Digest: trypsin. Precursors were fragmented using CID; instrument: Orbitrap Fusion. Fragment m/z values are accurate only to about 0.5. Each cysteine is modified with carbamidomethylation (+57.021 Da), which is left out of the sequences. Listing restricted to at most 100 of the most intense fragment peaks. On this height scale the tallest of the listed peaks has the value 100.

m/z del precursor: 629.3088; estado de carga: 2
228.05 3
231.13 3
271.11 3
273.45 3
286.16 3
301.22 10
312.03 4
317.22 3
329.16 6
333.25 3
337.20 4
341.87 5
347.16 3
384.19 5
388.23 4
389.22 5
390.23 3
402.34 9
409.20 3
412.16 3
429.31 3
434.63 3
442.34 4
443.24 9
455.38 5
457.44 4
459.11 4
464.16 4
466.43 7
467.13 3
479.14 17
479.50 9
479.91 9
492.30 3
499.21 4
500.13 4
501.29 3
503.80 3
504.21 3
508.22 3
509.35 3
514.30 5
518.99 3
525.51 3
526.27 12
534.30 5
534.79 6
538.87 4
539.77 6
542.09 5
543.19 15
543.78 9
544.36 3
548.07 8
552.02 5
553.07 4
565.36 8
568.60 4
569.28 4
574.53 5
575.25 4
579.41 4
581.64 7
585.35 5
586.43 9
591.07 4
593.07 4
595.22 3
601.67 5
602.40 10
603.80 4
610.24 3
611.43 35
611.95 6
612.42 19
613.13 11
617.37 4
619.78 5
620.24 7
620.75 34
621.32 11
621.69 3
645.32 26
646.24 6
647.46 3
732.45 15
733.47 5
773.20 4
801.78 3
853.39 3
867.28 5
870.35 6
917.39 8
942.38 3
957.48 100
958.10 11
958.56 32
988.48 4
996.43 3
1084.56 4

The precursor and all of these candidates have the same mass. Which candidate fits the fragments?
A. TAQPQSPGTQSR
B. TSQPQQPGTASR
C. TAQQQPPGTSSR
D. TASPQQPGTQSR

A
Counting the matched b and y ions gives 11 for A, 6 for B, 6 for C and 8 for D.

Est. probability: 99%
Fragment matches: y9+ 957.48, precursor-H2O++ 620.75, y6+ 645.32, y9++ 479.14, y7+ 732.45, y10++ 543.19, b5+ 526.27, b6+ 613.13, b3+ 301.22, y5+ 548.07, y6+ iso1 646.24, y7+ iso1 733.47, b10+ 996.43, b6-H2O+ 595.22, b5-H2O+ 508.22